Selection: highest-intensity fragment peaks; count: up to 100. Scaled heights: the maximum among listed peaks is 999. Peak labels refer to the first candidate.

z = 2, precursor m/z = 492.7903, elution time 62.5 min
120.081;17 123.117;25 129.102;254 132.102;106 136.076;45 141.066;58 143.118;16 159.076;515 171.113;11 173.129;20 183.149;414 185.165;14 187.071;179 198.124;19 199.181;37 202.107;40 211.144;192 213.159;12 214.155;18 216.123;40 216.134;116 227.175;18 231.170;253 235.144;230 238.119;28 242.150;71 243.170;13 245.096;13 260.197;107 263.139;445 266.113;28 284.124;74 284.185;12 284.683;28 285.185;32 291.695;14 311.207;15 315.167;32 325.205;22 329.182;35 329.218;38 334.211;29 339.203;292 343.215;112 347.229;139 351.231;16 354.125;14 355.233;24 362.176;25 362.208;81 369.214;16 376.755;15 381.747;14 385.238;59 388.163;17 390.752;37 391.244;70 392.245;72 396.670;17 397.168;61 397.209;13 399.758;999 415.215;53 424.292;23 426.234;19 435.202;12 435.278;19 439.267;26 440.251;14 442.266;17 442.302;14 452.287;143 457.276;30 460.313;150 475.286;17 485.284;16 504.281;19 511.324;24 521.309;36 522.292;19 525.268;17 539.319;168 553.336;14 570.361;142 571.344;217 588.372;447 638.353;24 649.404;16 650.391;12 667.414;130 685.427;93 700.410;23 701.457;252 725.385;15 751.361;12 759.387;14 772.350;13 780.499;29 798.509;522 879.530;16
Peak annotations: 132.102 y1 +I; 260.197 y2 +K; 347.229 y3 +S; 460.313 y4 +L; 588.372 y5 +Q; 701.457 y6 +I; 351.231 y6^2+; 798.509 y7 +P; 399.758 y7^2+; 435.278 y8^2+ +A; 187.071 b2 +DA; 284.124 b3 +P; 397.209 b4 +I; 525.268 b5 +Q; 638.353 b6 +L; 725.385 b7 +S; 243.170 y2-NH3; 329.218 y3-H2O; 442.302 y4-H2O; 570.361 y5-H2O; 571.344 y5-NH3; 780.499 y7-H2O; 390.752 y7-H2O^2+; 391.244 y7-NH3^2+; 266.113 b3-H2O; 159.076 a2; 369.214 a4; 183.149 int PI-CO; 198.124 int SK-H2O; 211.144 int PI; 214.155 int IQ-CO; 216.134 int SK; 242.150 int IQ; 329.182 int QLS; 339.203 int PIQ; 355.233 int IQL; 442.266 int IQLS; 452.287 int PIQL; 457.276 int QLSK; 539.319 int PIQLS; 667.414 int PIQLSK
Ranked matches:
  DAPIQLSKI | high
Modifications: none
Molecular formula: C44H77N11O14
Precursor mass error: +0.9 ppm
Explained intensity: 68%
Bond coverage: 8 of 8
Species: Homo sapiens
Observed mass: 983.566 Da

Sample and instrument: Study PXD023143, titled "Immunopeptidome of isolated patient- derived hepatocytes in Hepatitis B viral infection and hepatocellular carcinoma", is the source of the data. Sampled organism(s): Homo sapiens. The sample: extract: HLA-I bound peptides (immunoprecipitation). Was there a digestion step? No, the peptides were measured without protease treatment. Fragmentation was carried out by HCD, with Orbitrap Fusion Lumos as the instrument.